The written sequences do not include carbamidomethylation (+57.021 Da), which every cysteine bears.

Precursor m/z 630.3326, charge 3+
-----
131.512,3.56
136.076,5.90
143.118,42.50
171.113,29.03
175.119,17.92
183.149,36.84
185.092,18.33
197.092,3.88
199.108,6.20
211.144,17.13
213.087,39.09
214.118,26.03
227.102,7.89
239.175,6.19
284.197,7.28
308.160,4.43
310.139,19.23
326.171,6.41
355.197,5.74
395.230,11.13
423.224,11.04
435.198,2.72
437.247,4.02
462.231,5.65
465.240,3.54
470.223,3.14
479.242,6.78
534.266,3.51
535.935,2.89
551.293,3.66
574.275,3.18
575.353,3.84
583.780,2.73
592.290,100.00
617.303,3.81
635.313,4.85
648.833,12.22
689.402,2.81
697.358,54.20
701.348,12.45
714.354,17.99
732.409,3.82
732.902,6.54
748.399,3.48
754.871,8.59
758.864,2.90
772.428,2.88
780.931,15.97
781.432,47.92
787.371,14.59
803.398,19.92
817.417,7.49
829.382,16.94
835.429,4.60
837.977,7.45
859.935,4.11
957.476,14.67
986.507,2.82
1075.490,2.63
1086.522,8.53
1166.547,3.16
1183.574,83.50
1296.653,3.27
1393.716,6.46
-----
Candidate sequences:
1. GLLPDPLPEKDYNYVR 99%
Calculated mass: 1887.9731 Da | Error: +1.5 ppm | Share of listed intensity explained: 75% | Backbone bonds with an ion: 13 of 15 | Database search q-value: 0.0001 | Measured neutral mass: 1887.976 Da | Order not shown by the fragments: G1-L2, Y14-V15
Peak annotations: 136.076 = imm(Y), 143.118 = a2, 171.113 = b2, 175.119 = y1, 183.149 = internal LP-CO, 185.092 = internal PD-CO, 199.108 = internal PE-CO, 211.144 = internal LP, 213.087 = internal PD, 227.102 = internal PE, 284.197 = b3, 310.139 = internal PDP, 326.171 = internal LPD, 355.197 = internal PEK, 423.224 = internal LPDP, 437.247 = y3, 470.223 = internal PEKD, 479.242 = y7^2, 534.266 = y4-NH3, 535.935 = y13^3, 551.293 = y4, 583.780 = y9-NH3^2, 592.290 = y9^2, 648.833 = y10^2, 697.358 = y11^2, 714.354 = y5, 754.871 = y12^2, 803.398 = y13^2, 829.382 = y6, 859.935 = y14^2, 957.476 = y7, 1086.522 = y8, 1166.547 = y9-NH3, 1183.574 = y9, 1296.653 = y10, 1393.716 = y11

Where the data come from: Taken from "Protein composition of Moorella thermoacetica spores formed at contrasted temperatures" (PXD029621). Derived from Moorella thermoacetica ATCC 39073. Experimental condition: strain: ATCC 39073; material: spores; treatment: sporulation at 55 °C; medium: meat liver agar; extract: total spore protein extract. The digestion used trypsin. MS instrument: Exactive Plus | fragmentation: HCD.